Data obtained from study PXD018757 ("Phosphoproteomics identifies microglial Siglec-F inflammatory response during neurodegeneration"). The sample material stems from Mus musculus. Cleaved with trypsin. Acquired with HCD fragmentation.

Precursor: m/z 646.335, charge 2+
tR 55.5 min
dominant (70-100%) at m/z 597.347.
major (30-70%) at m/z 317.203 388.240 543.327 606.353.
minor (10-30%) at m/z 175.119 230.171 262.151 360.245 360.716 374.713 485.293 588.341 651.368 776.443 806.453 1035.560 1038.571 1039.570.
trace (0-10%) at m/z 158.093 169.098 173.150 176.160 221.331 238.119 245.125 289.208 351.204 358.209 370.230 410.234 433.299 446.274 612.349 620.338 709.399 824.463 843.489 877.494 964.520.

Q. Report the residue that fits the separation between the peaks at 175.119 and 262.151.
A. The gap amounts to 87.032; the matching residue is serine (S) at residue mass 87.032.

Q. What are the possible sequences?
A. [+229.1629]-SAPPS[+79.9663]PALSR (firm)

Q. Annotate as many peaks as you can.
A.
- 158.093: y1-NH3
- 169.098: int. AP
- 175.119: y1
- 230.171: whole tag
- 245.125: y2-NH3
- 262.151: y2
- 289.208: a1
- 317.203: b1
- 358.209: y3-NH3
- 360.245: a2
- 370.230: b2-H2O
- 388.240: b2
- 446.274: y4
- 485.293: b3
- 543.327: y5
- 597.347: p-H3PO4++
- 612.349: y6-H3PO4
- 651.368: b5-H3PO4
- 709.399: y7-H3PO4
- 806.453: y8-H3PO4
- 877.494: y9-H3PO4

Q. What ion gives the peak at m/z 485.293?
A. m/z 485.293 corresponds to b3, i.e. the first 3 residues (SAP), charge 1+.

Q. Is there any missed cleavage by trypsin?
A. It has none.

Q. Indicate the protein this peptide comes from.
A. Regulating synaptic membrane exocytosis 2 (Rims2, D9HP81), residues 1117 to 1126.